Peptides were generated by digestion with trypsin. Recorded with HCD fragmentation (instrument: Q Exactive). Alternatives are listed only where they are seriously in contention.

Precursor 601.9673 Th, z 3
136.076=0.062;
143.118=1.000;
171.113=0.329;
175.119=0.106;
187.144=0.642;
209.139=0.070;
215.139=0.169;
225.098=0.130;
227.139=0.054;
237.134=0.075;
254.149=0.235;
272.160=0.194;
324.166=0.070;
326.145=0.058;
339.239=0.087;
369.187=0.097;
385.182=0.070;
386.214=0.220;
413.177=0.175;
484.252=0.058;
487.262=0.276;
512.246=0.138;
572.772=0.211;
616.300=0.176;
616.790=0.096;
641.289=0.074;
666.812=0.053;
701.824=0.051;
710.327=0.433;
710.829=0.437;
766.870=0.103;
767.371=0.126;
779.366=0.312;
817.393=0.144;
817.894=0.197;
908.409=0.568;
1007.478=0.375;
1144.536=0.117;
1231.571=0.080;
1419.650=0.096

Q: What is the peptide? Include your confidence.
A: {"GITISTSHVEYETPNR": "99%"}

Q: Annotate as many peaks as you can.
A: 175.12: y1 +R, 386.21: y3 +PN, 487.26: y4 +T, 616.30: y5 +E, 779.37: y6 +Y, 908.41: y7 +E, 1007.48: y8 +V, 1144.54: y9 +H, 572.77: y9^2+, 1231.57: y10 +S, 666.81: y11^2+ +T, 1419.65: y12 +S, 710.33: y12^2+, 766.87: y13^2+ +I, 817.39: y14^2+ +T, 171.11: b2 +GI, 272.16: b3 +T, 369.19: y3-NH3, 254.15: b3-H2O, 143.12: a2, 187.14: internal-IT-CO, 209.14: internal-HV-CO, 215.14: internal-IT, 225.10: internal-SH, 237.13: internal-HV, 324.17: internal-SHV, 326.15: internal-TSH, 413.18: internal-STSH, 136.08: Y immonium, 710.83: y12^2+ isotope, 767.37: y13^2+ isotope, 817.89: y14^2+ isotope

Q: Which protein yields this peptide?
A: Elongation factor Tu (tuf, A0A1H3D2Z4, Tepidimicrobium xylanilyticum), residues 61 to 76.

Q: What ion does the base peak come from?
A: m/z 143.118: a2, the first 2 residues (GI), charge 1+, minus CO.

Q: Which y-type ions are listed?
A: y1, y3, y4, y5, y6, y7, y8, y9, y10, y11, y12, y13 and y14.